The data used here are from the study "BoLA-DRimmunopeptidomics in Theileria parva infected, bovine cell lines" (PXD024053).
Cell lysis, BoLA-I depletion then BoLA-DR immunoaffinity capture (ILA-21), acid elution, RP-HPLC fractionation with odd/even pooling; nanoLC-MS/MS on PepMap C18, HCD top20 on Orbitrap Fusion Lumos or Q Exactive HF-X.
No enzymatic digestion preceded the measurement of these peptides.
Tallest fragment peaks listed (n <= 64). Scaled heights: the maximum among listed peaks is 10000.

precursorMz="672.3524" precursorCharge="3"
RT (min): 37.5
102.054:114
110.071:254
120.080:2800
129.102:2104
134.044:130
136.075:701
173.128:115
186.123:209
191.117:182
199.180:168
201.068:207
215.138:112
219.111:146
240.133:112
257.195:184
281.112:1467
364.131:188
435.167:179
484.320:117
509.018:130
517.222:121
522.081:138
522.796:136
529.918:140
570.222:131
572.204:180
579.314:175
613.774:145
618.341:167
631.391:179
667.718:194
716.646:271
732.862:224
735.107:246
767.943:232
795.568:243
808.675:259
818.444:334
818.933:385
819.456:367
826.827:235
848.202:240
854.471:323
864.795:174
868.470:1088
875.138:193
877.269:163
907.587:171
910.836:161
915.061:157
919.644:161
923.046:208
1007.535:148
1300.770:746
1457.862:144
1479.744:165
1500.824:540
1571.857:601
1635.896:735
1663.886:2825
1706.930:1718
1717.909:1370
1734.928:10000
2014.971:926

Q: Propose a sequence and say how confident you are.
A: {"KKNIFKANKEVPCYAFD": 0.99}

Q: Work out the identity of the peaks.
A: immonium E at 102.05; immonium F at 120.08; b2^2 at 129.10; y1 at 134.04; immonium Y at 136.08; b3^2 at 186.12; int AF-28 at 191.12; int PC at 201.07; int AF at 219.11; b2 at 257.20; y2 at 281.11; int PCY at 364.13; int PCYA at 435.17; b4 at 484.32; b5 at 631.39; b11 at 1300.77; b13 at 1500.82; a14 at 1635.90; b14 at 1663.89; a15 at 1706.93; b15-17 at 1717.91; b15 at 1734.93

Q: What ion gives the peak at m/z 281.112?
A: The ion y2 accounts for m/z 281.112: the last 2 residues (FD), charge 1+.

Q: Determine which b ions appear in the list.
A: b2, b3, b4, b5, b11, b13, b14 and b15.

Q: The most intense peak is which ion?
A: m/z 1734.928, ion b15, the first 15 residues (KKNIFKANKEVPCYA), charge 1+.